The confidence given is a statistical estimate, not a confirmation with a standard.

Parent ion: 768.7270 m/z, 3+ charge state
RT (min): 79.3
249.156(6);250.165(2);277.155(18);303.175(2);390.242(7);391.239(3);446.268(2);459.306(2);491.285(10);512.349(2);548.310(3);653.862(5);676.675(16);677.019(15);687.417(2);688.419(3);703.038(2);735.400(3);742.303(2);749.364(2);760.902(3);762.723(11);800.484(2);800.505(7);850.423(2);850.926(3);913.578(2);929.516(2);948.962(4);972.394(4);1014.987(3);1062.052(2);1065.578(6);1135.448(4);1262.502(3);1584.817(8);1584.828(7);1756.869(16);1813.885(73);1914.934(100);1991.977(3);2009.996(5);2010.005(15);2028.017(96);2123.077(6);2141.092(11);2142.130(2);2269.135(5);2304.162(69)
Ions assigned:
- y18+, 1914.934
- y19+, 2028.017
- y17+, 1813.885
- prec+, 2304.162
- b2+, 277.155
- y16+, 1756.869
- y19+++, 676.675
- y19-H2O+, 2010.005
- prec-H2O+++, 762.723
- y20+, 2141.092
- b4+, 491.285
- y14+, 1584.817
- b3+, 390.242
- y10+, 1065.578
- y20-H2O+, 2123.077
- a2+, 249.156
- y12++, 653.862
- y18-H2O++, 948.962
- y13++, 735.400
- y15++ 13C, 850.926
- b5+, 548.310
- y15++, 850.423
- y20-H2O++, 1062.052
- y3+, 303.175
Rank 1: YLLTGGDDYQIHGLLDQVGAR
Match confidence: near certain
Other contenders: none
PTMs: none | Theoretical neutral mass: 2303.1546 Da | Error: +2.0 ppm | Intensity explained: 85% | Cleavages seen: 11 of 20 | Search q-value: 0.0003

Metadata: The digestion used trypsin. Mass spectrometer: timsTOF HT.